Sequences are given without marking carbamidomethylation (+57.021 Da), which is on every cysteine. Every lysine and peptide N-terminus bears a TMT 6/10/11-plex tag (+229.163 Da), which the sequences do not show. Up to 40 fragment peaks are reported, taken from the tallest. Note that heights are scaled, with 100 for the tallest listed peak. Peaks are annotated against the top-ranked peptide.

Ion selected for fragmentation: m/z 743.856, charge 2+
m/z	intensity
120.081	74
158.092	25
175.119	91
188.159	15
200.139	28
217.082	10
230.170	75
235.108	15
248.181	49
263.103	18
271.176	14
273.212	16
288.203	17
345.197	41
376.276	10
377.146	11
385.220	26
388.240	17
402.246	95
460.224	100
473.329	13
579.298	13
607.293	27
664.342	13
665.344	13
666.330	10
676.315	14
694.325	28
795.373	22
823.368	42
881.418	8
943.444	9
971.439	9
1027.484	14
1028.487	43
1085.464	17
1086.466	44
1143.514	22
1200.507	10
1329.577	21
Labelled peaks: 120.081 Imm-F, 158.092 y1-17, 175.119 y1, 217.082 SE internal, 230.170 intact tag, 235.108 FS internal, 263.103 DF internal, 271.176 y2-17, 288.203 y2, 345.197 b1, 377.146 FDN internal, 385.220 y3-17, 402.246 y3, 460.224 b2, 579.298 a3, 607.293 b3, 664.342 y5, 666.330 a4, 676.315 b4-18, 694.325 b4, 795.373 a5, 823.368 b5, 1027.484 y8, 1085.464 b7
Leading candidate: DDFSEFDNLR (prob. 0.99)
Cleavages seen: 8 of 9; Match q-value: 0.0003; Organism: Rattus norvegicus; Precursor neutral mass: 1485.697 Da; Residues the ladder does not order: F6-D7

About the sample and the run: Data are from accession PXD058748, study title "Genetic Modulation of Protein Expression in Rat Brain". Origin (species): Rattus norvegicus. Recorded for this sample: material: whole brain. The proteins were cleaved with trypsin. Acquired on Orbitrap Fusion with HCD.